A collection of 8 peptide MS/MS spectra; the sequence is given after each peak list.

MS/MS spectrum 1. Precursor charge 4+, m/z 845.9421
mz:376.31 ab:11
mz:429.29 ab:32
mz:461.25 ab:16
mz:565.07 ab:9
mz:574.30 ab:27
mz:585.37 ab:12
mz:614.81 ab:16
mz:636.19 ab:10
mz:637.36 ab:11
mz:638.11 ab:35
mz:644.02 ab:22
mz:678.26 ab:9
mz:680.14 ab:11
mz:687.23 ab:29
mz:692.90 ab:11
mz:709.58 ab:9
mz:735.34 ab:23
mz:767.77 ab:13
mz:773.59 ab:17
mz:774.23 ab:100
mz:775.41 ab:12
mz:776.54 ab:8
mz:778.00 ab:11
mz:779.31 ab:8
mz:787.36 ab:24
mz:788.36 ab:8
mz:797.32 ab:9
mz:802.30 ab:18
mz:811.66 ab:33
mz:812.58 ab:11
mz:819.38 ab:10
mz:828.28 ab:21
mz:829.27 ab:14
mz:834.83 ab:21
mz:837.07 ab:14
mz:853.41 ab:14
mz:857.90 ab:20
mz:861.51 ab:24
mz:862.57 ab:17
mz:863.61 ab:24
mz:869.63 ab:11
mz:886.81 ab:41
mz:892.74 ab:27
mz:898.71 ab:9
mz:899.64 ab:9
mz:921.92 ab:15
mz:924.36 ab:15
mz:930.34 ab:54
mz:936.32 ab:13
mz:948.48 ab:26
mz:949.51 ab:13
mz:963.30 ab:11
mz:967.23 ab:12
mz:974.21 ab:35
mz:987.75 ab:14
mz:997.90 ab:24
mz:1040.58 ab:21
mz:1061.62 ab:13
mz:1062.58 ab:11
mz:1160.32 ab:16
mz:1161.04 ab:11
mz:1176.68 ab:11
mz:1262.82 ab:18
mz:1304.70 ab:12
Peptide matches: {"(tmt)-RQVEDLQATFSSIHSFQDLSSSILAQSR selected as M+1": 0.98}
Molecular formula: C143[13C]4H236N41[15N]O49 | Theoretical neutral mass: 3378.7371 Da | Measured neutral mass: 3379.739 Da (M+1 peak)
Ions assigned: 429.29 (b5²⁺), 461.25 (y4), 574.30 (y5), 585.37 (a3 or b8²⁺), 709.58 (b10²⁺), 774.23 (y7), 775.41 (y7+i), 811.66 (b19³⁺), 861.51 (y8), 862.57 (y8+i), 948.48 (y9), 949.51 (y9+i), 974.21 (b24³⁺), 1061.62 (y10), 1062.58 (y10+i), 1160.32 (b18²⁺), 1176.68 (y11), 1304.70 (y12)

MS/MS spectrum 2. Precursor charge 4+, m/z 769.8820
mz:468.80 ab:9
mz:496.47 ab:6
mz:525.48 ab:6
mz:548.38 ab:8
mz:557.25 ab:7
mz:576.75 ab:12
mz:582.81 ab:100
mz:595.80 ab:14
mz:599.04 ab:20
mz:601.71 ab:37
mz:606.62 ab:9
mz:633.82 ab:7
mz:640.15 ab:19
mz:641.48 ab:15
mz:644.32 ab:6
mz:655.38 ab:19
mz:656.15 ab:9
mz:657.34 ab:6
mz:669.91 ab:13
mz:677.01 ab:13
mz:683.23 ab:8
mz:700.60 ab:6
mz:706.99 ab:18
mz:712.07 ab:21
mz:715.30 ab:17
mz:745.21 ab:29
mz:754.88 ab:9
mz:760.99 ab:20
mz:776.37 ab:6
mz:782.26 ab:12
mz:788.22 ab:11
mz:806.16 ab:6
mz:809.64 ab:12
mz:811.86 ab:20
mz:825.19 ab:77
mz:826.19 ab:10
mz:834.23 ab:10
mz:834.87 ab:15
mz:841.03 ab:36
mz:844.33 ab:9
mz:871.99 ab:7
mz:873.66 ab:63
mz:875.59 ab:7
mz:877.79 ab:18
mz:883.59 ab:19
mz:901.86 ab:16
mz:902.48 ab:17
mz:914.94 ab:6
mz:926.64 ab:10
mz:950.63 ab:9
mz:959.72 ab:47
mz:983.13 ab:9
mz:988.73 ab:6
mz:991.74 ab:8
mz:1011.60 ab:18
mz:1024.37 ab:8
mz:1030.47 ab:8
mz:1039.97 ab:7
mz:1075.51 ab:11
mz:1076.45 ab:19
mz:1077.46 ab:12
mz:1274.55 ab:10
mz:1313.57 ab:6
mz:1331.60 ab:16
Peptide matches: {"IGEEQSAEDAEDGPPELLFIHGGHTAK(tmt)": 0.99}
Molecular formula: C131[13C]4H207N34[15N]O47 | Theoretical neutral mass: 3075.4988 Da | Mass error: +0.0 ppm | Measured neutral mass: 3075.499 Da
Ions assigned: 468.80 (y7²⁺), 525.48 (y8²⁺), 548.38 (y3), 557.25 (b5), 582.81 (y14³⁺), 599.04 (y9²⁺), 601.71 (y15³⁺), 644.32 (b6), 683.23 (y17³⁺), 706.99 (y18³⁺), 712.07 (y11²⁺), 715.30 (b7), 745.21 (y19³⁺), 825.19 (y13²⁺), 841.03 (y22³⁺), 844.33 (b8), 873.66 (y14²⁺), 875.59 (b17-H2O²⁺), 902.48 (y15²⁺), 926.64 (y24³⁺), 959.72 (y16²⁺), 988.73 (y26³⁺), 1024.37 (y17²⁺), 1030.47 (b10), 1274.55 (b12), 1313.57 (b13-H2O), 1331.60 (b13)

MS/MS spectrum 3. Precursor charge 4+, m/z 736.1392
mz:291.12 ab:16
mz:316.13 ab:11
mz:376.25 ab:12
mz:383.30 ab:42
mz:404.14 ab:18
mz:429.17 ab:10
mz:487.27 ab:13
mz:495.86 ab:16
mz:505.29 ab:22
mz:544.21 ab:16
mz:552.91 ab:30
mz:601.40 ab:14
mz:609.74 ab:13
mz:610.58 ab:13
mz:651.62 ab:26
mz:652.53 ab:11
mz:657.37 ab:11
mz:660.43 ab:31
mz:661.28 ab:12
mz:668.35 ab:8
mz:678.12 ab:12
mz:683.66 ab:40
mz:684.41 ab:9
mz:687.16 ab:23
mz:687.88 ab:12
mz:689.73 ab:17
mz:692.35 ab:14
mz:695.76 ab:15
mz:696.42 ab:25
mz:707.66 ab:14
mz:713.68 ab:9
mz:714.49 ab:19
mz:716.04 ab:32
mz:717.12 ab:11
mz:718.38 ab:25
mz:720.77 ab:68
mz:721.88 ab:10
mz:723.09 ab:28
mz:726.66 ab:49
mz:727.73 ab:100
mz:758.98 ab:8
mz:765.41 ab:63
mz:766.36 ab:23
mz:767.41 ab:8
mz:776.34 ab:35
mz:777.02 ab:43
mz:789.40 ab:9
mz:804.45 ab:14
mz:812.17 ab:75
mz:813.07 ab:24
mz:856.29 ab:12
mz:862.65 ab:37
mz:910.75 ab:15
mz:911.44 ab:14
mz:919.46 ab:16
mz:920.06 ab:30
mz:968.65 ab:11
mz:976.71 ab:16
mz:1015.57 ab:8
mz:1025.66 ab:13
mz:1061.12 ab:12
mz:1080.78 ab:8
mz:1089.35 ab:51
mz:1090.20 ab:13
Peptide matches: {"K(tmt)LGEM(ox)WNNTAADDK(tmt)QPYEK(tmt)": 0.95}
Molecular formula: C121[13C]12H208N29[15N]3O40S | Theoretical neutral mass: 2940.5260 Da | Mass error: +0.6 ppm | Measured neutral mass: 2940.528 Da
Ions assigned: 376.25 (y1), 383.30 (y4²⁺), 495.86 (b6²⁺), 505.29 (y2), 552.91 (b7²⁺), 609.74 (b8²⁺), 657.37 (b4), 660.43 (b9²⁺), 668.35 (y3), 683.66 (y7²⁺ or b14³⁺), 695.76 (b10²⁺), 713.68 (y14³⁺), 726.66 (b15³⁺), 758.98 (b16³⁺), 765.41 (y4), 766.36 (y4+i), 776.34 (y9²⁺), 804.45 (b5), 812.17 (y10²⁺), 862.65 (y11²⁺), 919.46 (y12²⁺), 976.71 (y13²⁺), 1089.35 (b15²⁺)

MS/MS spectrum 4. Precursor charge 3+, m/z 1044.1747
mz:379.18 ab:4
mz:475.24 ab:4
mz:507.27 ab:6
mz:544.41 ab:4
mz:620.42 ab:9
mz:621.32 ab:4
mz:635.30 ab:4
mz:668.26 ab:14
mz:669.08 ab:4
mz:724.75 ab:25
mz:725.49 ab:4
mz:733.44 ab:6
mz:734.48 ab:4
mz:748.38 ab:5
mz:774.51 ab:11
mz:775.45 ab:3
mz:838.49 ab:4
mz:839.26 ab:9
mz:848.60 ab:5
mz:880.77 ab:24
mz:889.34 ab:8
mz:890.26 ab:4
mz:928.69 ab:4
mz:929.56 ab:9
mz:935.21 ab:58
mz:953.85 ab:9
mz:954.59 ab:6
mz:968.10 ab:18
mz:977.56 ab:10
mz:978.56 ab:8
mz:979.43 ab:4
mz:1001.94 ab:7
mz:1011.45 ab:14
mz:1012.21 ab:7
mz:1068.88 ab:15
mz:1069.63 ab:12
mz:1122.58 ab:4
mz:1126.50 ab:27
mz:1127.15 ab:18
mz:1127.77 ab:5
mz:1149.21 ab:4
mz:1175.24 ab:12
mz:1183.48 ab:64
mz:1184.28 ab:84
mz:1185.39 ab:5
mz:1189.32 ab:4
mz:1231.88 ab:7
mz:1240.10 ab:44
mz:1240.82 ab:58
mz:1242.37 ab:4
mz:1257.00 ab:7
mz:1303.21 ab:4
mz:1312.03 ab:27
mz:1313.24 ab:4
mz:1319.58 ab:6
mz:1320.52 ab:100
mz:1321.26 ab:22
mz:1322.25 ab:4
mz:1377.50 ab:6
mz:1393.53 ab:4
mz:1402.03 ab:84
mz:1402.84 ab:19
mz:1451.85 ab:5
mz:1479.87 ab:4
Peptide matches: {"ETVYC(cam)LNDDDETEVLK(tmt)EDIIQGFR": 0.99}
Molecular formula: C132[13C]4H213N32[15N]O49S | Theoretical neutral mass: 3129.5015 Da | Mass error: +0.2 ppm | Measured neutral mass: 3129.502 Da
Ions assigned: 379.18 (y3), 475.24 (b4-H2O), 507.27 (y4), 620.42 (y5), 621.32 (y5+i), 635.30 (b5-H2O), 724.75 (y10²⁺), 733.44 (y6), 748.38 (b6-H2O), 838.49 (y12²⁺), 848.60 (y7), 889.34 (y13²⁺), 953.85 (y14²⁺), 977.56 (y8), 1011.45 (y15²⁺), 1068.88 (y16²⁺ or b16-H2O²⁺), 1126.50 (y17²⁺), 1183.48 (y18²⁺), 1240.10 (y19²⁺), 1319.58 (y20²⁺)

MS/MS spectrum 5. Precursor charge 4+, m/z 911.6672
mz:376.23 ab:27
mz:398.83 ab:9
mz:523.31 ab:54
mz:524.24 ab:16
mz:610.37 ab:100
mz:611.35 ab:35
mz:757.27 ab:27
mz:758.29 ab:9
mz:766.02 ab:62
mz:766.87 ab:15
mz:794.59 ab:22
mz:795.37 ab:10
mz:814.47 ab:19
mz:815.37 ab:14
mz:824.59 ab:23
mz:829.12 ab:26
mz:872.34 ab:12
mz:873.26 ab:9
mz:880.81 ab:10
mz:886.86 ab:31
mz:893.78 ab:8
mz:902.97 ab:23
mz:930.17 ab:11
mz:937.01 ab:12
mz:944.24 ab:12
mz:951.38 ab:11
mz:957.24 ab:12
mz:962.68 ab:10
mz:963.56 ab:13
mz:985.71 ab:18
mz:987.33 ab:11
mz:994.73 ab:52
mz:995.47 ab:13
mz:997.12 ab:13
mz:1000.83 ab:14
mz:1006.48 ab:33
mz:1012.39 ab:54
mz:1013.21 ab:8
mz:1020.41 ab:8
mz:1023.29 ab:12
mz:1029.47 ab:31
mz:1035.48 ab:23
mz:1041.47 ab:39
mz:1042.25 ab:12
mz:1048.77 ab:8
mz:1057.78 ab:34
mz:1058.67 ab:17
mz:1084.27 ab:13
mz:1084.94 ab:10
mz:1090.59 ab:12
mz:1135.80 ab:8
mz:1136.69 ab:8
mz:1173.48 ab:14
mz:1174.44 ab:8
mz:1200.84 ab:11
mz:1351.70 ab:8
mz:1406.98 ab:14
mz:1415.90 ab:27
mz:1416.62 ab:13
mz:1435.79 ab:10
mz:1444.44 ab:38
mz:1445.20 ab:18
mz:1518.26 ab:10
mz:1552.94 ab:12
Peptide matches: {"QEEEQDLDGEK(tmt)GPSSEGPEEEDGEGFSFK(tmt)": 0.99}
Molecular formula: C148[13C]8H233N35[15N]2O63 | Theoretical neutral mass: 3642.6375 Da | Mass error: +0.6 ppm | Measured neutral mass: 3642.640 Da
Ions assigned: 376.23 (y1), 523.31 (y2), 524.24 (y2+i), 610.37 (y3), 611.35 (y3+i), 766.02 (b11²⁺), 794.59 (b12²⁺), 814.47 (y5), 824.59 (y19³⁺), 829.12 (y13²⁺), 872.34 (b7), 886.86 (b14²⁺), 893.78 (y14²⁺), 930.17 (b15²⁺), 937.01 (y15²⁺), 962.68 (y23³⁺), 987.33 (b8), 994.73 (b16²⁺), 1000.83 (y24³⁺), 1023.29 (b17²⁺), 1057.78 (y18²⁺), 1135.80 (b19²⁺), 1173.48 (b10), 1174.44 (b10+i), 1200.84 (b20²⁺), 1415.90 (b24²⁺), 1444.44 (b25²⁺)

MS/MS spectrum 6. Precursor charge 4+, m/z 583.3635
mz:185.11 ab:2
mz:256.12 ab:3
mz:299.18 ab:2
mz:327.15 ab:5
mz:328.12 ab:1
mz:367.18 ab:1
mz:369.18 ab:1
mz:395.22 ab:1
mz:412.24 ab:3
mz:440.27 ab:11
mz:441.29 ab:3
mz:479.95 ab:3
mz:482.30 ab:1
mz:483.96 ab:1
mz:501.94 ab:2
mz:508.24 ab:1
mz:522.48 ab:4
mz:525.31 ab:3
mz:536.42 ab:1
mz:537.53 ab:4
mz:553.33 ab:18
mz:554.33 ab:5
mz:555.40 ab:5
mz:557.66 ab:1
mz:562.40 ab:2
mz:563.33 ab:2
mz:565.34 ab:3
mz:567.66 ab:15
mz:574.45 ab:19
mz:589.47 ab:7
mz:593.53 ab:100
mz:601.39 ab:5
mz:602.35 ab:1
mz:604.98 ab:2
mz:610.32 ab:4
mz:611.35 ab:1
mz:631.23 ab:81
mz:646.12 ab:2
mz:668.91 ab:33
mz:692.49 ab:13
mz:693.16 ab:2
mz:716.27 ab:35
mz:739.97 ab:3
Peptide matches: {"LAAAILGGVDQIHIK(tmt)PGAK(tmt)": 0.99}
Molecular formula: C101[13C]8H186N26[15N]2O27 | Theoretical neutral mass: 2329.4251 Da | Mass error: -0.1 ppm | Measured neutral mass: 2329.425 Da
Ions assigned: 256.12 (b3), 327.15 (b4), 412.24 (a5), 440.27 (b5), 479.95 (y5²⁺), 525.31 (a6), 553.33 (b6), 554.33 (b6+i), 574.45 (y12³⁺), 593.53 (y13³⁺), 601.39 (y4), 602.35 (y4+i), 610.32 (b7), 611.35 (b7+i), 631.23 (y14³⁺), 668.91 (y15³⁺), 692.49 (y16³⁺), 716.27 (y17³⁺)

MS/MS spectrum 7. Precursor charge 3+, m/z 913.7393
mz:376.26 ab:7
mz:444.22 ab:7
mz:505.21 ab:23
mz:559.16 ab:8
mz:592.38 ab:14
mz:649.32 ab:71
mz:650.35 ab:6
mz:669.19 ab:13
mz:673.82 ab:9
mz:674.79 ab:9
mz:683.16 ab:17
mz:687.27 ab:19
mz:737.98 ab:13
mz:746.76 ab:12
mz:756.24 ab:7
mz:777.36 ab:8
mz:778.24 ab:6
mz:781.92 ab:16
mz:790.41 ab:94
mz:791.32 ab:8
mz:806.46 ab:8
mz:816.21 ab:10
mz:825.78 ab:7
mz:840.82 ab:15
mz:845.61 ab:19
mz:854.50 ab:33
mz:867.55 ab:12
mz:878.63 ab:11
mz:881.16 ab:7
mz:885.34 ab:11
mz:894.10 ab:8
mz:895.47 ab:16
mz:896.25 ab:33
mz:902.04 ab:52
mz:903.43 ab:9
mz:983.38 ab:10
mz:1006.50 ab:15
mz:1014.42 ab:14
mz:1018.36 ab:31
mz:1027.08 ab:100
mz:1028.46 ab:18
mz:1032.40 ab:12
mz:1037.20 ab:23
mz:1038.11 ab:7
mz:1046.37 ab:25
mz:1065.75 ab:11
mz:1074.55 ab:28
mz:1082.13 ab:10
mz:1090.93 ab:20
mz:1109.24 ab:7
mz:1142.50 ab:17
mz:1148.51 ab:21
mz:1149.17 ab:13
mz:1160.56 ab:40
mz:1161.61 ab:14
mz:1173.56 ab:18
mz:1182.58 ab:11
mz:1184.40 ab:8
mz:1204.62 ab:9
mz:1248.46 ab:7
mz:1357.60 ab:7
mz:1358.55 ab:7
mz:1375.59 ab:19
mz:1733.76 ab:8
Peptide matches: {"ALTSADGASEEQSQNDEDNQGSEK(tmt)": 0.99}
Molecular formula: C104[13C]4H172N31[15N]O51 | Theoretical neutral mass: 2738.1954 Da | Mass error: +0.3 ppm | Measured neutral mass: 2738.196 Da
Ions assigned: 376.26 (y1), 444.22 (b5), 505.21 (y2), 559.16 (b6), 592.38 (y3), 649.32 (y4), 650.35 (y4+i), 687.27 (b8), 746.76 (y11²⁺), 756.24 (b9-H2O), 777.36 (y5), 790.41 (y12²⁺), 845.61 (y13-H2O²⁺), 854.50 (y13²⁺), 867.55 (b17²⁺), 885.34 (b10-H2O), 903.43 (b10), 983.38 (y15²⁺), 1006.50 (y7), 1014.42 (b11-H2O), 1018.36 (y16-NH3²⁺ or y16-H2O²⁺), 1027.08 (y16²⁺), 1032.40 (b11), 1046.37 (b20²⁺), 1074.55 (b21²⁺), 1082.13 (y18-H2O²⁺), 1090.93 (y18²⁺), 1142.50 (b12-H2O), 1148.51 (y19²⁺), 1160.56 (b12), 1161.61 (b12+i), 1173.56 (b23-H2O²⁺), 1182.58 (b23²⁺), 1184.40 (y20²⁺), 1357.60 (b14-H2O), 1375.59 (b14), 1733.76 (b17)

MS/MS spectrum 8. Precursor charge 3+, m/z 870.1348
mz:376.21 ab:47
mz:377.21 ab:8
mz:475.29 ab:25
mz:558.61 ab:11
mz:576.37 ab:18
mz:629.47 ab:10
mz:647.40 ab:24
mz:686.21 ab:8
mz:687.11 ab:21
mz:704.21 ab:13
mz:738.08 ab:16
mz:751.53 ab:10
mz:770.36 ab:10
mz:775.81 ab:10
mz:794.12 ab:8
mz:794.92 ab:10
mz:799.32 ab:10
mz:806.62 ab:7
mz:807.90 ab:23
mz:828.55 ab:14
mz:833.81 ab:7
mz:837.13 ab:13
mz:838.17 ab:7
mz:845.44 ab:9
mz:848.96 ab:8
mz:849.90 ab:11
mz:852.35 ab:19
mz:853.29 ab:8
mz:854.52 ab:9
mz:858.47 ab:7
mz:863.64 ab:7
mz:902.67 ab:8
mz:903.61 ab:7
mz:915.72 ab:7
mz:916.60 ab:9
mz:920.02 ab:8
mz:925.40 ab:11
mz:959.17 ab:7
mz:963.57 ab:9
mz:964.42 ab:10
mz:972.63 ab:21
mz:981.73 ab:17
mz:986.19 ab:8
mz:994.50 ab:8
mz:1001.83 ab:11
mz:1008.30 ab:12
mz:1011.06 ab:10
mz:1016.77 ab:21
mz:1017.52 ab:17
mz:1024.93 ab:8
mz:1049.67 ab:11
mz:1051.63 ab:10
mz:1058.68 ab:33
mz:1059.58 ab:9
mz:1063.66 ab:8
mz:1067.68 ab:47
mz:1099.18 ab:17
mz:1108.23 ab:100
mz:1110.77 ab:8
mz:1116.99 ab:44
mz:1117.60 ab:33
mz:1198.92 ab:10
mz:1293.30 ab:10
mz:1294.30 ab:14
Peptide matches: {"IFYHPETTQLMILSASEATVK(tmt)": 0.99}
Molecular formula: C116[13C]4H191N26[15N]O35S | Theoretical neutral mass: 2607.3821 Da | Mass error: +0.2 ppm | Measured neutral mass: 2607.383 Da
Ions assigned: 376.21 (y1), 377.21 (y1+i), 475.29 (y2), 576.37 (y3), 647.40 (y4), 794.92 (b13²⁺), 845.44 (y6-H2O), 863.64 (y6), 902.67 (y15-H2O²⁺), 972.63 (b17-H2O²⁺), 981.73 (b17²⁺), 1058.68 (b19-H2O²⁺), 1067.68 (b19²⁺), 1108.23 (b20-H2O²⁺), 1116.99 (b20²⁺)

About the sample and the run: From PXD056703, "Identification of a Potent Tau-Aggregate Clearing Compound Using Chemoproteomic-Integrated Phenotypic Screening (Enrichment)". The sample is from Homo sapiens. Live SH-SY5Y cells treated with probe (5 µM) ± competitor (25 µM) 30 min; lysis, CuAAC click to biotin-azide, MeOH/CHCl3 precipitation, reduction/alkylation, streptavidin enrichment, on-bead trypsin digestion, TMT labelling, fractionation; Orbitrap Fusion Lumos. The sample: strain: SH-SY5Y; material: cell lysate; extract: streptavidin enrichment of probe-labelled proteins. Digestion enzyme: trypsin. Spectra were acquired by CID fragmentation; the instrument was Orbitrap Fusion Lumos. Expect fragment mass errors of up to 0.5 m/z.